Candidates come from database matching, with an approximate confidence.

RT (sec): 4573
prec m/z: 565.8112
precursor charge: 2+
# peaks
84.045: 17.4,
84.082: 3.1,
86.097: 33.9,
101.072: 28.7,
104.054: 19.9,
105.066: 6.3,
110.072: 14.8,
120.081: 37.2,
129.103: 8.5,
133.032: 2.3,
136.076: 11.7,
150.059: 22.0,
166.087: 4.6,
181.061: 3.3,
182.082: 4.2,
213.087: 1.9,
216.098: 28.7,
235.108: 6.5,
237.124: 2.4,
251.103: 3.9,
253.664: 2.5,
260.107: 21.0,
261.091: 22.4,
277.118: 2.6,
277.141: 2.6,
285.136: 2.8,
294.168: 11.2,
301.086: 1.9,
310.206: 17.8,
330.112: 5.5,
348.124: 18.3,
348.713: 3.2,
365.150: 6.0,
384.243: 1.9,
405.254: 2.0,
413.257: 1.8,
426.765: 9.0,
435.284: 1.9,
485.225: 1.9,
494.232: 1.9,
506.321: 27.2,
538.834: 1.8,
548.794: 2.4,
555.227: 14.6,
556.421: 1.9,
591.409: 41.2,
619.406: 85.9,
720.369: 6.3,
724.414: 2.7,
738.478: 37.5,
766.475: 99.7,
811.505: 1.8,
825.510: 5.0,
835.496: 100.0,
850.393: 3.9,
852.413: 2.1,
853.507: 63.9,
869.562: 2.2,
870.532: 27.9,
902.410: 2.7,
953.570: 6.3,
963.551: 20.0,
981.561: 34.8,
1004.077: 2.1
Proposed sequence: HRVLIFSQM
Confidence in the match: 80%
Could also be: HRVLLFSQM, probability 15%
These differ only by I and L, which have the same mass.
Peaks accounted for (best match):
84.045  imm. Q-NH3
86.097  imm. L/I
101.072  imm. Q
104.054  imm. M
110.072  imm. H
120.081  imm. F
150.059  y(1)
216.098  int(SQ)
235.108  int(FS)
253.664  b(4)²⁺
260.107  y(2)-H2O
261.091  y(2)-NH3
277.141  b(2)-NH3
294.168  b(2)
310.206  b(5)²⁺
348.124  y(3)-NH3
365.150  y(3)
506.321  b(4)
591.409  a(5)
619.406  b(5)
738.478  a(6)
766.475  b(6)
825.510  a(7)
835.496  b(7)-H2O
853.507  b(7)
953.570  a(8)
963.551  b(8)-H2O
981.561  b(8)

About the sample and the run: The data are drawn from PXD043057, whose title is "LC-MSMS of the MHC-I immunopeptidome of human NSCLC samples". Material from Homo sapiens was analysed. Experimental condition: material: lung tumor tissue; clinical group: non-small cell lung carcinoma; extract: MHC class I immunoprecipitation (W6/32), eluted peptides. Sample preparation did not include digestion with a protease. Run on orbitrap.